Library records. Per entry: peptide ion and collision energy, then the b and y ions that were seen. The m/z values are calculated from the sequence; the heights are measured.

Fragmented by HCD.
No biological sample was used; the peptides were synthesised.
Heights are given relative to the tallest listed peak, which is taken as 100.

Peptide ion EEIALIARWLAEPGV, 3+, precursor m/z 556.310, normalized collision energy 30
1. 118.086  17 "y1"
2. 175.108  13 "y2"
3. 259.092  23 "b2"
4. 272.160  100 "y3"
5. 372.177  15 "b3"
6. 443.214  19 "b4"
7. 448.764  5 "b8++"
8. 541.803  3 "b9++"
9. 598.345  4 "b10++"
10. 896.520  7 "b8"
11. 1082.599  6 "b9"
12. 1195.683  4 "b10"
13. 1266.720  4 "b11"

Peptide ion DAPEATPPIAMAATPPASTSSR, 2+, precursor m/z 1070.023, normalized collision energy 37
1. 175.119  8 "y1"
2. 284.124  7 "b3"
3. 349.183  3 "y3"
4. 413.167  11 "b4"
5. 484.204  5 "b5"
6. 537.263  3 "y5"
7. 585.251  3 "b6"
8. 608.300  3 "y6"
9. 705.353  8 "y7"
10. 777.901  35 "y16++"
11. 802.405  100 "y8"
12. 903.453  22 "y9"
13. 974.490  29 "y10"
14. 1045.527  32 "y11"
15. 1176.568  27 "y12"
16. 1247.605  33 "y13"
17. 1360.689  8 "y14"
18. 1457.742  25 "y15"
19. 1554.794  90 "y16"
20. 1655.842  7 "y17"

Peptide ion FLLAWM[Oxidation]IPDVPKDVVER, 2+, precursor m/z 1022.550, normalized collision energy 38
1. 175.119  29 "y1"
2. 261.160  53 "b2"
3. 304.162  8 "y2"
4. 374.244  21 "b3"
5. 403.230  6 "y3"
6. 445.281  6 "b4"
7. 502.298  51 "y4"
8. 577.314  5 "y10++"
9. 617.325  6 "y5"
10. 631.360  5 "b5"
11. 778.396  6 "b6"
12. 842.473  38 "y7"
13. 941.541  76 "y8"
14. 1056.568  8 "y9"
15. 1153.621  100 "y10"
16. 1266.705  14 "y11"

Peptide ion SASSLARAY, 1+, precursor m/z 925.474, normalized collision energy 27
1. 159.076  3 "b2"
2. 246.108  3 "b3"
3. 253.118  4 "y2"
4. 333.140  11 "b4"
5. 409.219  10 "y3"
6. 446.225  16 "b5"
7. 480.257  11 "y4"
8. 517.262  16 "b6"
9. 593.341  9 "y5"
10. 673.363  100 "b7"
11. 680.373  6 "y6"
12. 744.400  58 "b8"
13. 767.405  5 "y7"

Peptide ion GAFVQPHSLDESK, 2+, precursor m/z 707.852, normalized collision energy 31
1. 129.066  2 "b2"
2. 147.113  6 "y1"
3. 234.145  18 "y2"
4. 276.134  57 "b3"
5. 363.187  5 "y3"
6. 375.203  23 "b4"
7. 408.198  2 "y7++"
8. 456.725  7 "y8++"
9. 478.214  4 "y4"
10. 503.261  4 "b5"
11. 520.754  2 "y9++"
12. 570.288  2 "y10++"
13. 591.298  4 "y5"
14. 643.822  4 "y11++"
15. 678.330  19 "y6"
16. 737.373  2 "b7"
17. 815.389  19 "y7"
18. 912.442  100 "y8"
19. 937.489  1 "b9"
20. 1040.501  7 "y9"
21. 1181.559  4 "b11"
22. 1268.591  2 "b12"
23. 1286.638  3 "y11"

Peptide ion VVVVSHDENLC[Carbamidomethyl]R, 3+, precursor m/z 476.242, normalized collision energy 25
1. 175.119  1 "y1"
2. 199.144  21 "b2"
3. 224.620  1 "y3++"
4. 298.213  2 "b3"
5. 311.190  1 "b6++"
6. 335.150  1 "y2"
7. 397.281  1 "b4"
8. 448.234  1 "y3"
9. 472.206  8 "y7++"
10. 515.722  24 "y8++"
11. 562.277  1 "y4"
12. 565.256  20 "y9++"
13. 614.791  100 "y10++"
14. 664.325  17 "y11++"
15. 691.319  2 "y5"
16. 806.346  4 "y6"
17. 865.441  1 "b8"
18. 943.405  1 "y7"
19. 979.484  1 "b9"
20. 1030.437  4 "y8"
21. 1129.505  1 "y9"